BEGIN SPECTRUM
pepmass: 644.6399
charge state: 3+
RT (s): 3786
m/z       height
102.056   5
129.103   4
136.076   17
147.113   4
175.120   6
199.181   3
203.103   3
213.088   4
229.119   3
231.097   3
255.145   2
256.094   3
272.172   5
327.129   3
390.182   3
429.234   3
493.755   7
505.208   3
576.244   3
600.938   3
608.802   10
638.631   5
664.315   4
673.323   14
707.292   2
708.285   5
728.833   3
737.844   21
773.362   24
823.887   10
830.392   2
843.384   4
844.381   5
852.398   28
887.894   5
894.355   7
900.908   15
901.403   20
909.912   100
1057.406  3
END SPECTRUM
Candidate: IDGTAEETEEREQATPR (confidence 0.99)
Molecular formula: C77H126N24O34 | Precursor mass error: +5.7 ppm | Share of listed intensity explained: 80% | Protein: Nuclear receptor corepressor 1 (NCOR1, O75376) | Location: 554-570 | Protein's organism: Homo sapiens | Measured neutral mass: 1930.898 Da | Residues whose order the peaks leave open: T8-E9, R11-T15
Explained peaks: imm(E) = 102.056, y1 = 175.120, internal-ET-CO = 203.103, internal-ET-H2O = 213.088, b2 = 229.119, internal-ET = 231.097, y2-NH3 = 255.145, y2 = 272.172, y7 2+ = 429.234, y8 2+ = 493.755, y10 2+ = 608.802, parent-H2O 3+ = 638.631, y11-H2O 2+ = 664.315, y11 2+ = 673.323, y12-H2O 2+ = 728.833, y12 2+ = 737.844, y13 2+ = 773.362, y14 2+ = 823.887, y15-H2O 2+ = 843.384, y15 2+ = 852.398, y16-H2O 2+ = 900.908, y16-NH3 2+ = 901.403, y16 2+ = 909.912

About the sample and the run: The sample was sourced from Homo sapiens. Sample details: material: colorectal tissue, microdissected cells (FFPE); clinical group: adenoma. For digestion, trypsin was used. Fragmentation was carried out by HCD.